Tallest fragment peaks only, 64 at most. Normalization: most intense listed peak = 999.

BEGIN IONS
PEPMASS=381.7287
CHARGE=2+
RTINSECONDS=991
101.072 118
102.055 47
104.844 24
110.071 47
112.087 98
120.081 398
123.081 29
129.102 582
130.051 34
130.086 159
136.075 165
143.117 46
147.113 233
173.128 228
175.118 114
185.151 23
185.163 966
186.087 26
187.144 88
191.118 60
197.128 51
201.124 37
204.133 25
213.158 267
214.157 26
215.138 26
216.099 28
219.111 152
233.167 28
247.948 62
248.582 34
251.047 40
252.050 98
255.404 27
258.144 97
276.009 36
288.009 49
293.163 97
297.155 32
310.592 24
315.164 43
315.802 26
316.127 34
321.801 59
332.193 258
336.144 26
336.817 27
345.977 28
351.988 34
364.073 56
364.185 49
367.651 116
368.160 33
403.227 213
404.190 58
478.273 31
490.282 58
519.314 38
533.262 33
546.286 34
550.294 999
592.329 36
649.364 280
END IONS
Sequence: IVFAGQK - 0.98
Modified residues: none
Theoretical neutral mass: 761.4436 Da
Precursor mass error: -1.0 ppm
Intensity explained: 68%
Bond coverage: 5 of 6
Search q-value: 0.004
Source protein: Imidazolonepropionase (hutI, P42084)
Residues: 47-53
Measured neutral mass: 761.443 Da
Fragment annotation: [(147.113, "y_1"), (332.193, "y_3"), (403.227, "y_4"), (550.294, "y_5"), (649.364, "y_6"), (213.158, "b_2"), (129.102, "y_1-H2O"), (130.086, "y_1-NH3"), (258.144, "y_2-NH3"), (315.164, "y_3-NH3"), (533.262, "y_5-NH3"), (185.163, "a_2"), (186.087, "internal-GQ"), (191.118, "internal-FA-CO"), (219.111, "internal-FA"), (404.190, "internal-FAGQ"), (101.072, "imm Q"), (120.081, "imm F")]

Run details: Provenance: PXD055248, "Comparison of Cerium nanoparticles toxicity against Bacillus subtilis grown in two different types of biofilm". Origin (species): Bacillus subtilis. Sample details: strain: NCIB3610. The peptides result from digestion with trypsin. These spectra were measured on Q Exactive.